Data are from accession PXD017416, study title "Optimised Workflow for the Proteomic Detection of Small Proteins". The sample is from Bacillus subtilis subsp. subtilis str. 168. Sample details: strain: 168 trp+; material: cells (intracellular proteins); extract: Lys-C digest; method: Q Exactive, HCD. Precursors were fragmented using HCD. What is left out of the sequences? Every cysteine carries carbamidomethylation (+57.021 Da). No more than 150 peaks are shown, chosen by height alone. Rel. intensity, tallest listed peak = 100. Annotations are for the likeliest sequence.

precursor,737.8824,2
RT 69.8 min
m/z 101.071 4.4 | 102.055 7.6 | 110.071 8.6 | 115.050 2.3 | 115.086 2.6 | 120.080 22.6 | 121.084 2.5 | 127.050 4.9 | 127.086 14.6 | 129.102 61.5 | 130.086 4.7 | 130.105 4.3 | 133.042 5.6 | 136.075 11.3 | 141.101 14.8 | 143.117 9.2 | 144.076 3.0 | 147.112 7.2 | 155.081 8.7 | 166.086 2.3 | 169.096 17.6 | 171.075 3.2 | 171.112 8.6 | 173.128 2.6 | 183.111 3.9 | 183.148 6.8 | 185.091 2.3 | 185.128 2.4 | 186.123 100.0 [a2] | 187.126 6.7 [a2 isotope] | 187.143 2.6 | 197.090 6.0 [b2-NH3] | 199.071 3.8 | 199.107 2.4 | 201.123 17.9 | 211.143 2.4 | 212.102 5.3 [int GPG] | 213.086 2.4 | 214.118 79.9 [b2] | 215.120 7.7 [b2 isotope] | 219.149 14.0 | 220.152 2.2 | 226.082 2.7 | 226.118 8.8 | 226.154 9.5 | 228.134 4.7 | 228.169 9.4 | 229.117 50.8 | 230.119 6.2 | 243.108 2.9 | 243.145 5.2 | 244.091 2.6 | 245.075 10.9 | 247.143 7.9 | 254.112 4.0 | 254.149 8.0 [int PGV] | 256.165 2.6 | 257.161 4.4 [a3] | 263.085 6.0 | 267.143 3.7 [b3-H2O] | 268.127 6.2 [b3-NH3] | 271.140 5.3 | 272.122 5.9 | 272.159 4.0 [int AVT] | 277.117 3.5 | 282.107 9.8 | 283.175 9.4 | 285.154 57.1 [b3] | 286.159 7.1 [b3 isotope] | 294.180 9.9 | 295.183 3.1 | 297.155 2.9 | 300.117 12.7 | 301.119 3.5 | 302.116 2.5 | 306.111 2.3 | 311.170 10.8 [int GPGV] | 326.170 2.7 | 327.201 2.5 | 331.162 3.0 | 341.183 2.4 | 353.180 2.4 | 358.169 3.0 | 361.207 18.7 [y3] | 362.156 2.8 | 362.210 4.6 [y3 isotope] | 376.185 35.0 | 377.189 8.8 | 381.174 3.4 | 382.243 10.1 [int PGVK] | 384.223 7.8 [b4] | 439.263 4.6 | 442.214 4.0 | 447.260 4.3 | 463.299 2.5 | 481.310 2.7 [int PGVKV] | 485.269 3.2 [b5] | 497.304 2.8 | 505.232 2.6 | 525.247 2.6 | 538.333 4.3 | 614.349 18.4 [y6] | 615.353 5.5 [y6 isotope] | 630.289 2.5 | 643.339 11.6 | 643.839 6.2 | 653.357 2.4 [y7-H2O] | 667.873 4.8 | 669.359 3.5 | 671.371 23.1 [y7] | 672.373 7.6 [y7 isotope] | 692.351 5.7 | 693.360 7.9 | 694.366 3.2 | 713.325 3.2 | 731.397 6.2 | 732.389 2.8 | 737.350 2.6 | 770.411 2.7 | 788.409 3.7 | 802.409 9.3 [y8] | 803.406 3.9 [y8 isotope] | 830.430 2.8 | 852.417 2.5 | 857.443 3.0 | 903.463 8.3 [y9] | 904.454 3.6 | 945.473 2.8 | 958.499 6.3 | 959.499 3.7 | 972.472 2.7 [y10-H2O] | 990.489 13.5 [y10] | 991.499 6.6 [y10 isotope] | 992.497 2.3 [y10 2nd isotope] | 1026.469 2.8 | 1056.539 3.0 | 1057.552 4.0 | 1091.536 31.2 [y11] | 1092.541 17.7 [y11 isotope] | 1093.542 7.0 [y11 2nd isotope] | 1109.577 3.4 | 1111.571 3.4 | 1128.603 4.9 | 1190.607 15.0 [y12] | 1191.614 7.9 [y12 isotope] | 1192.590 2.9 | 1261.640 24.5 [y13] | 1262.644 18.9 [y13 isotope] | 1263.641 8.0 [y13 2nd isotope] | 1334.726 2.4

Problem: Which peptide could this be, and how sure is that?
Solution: NVAVTSTMGPGVKVD - 0.99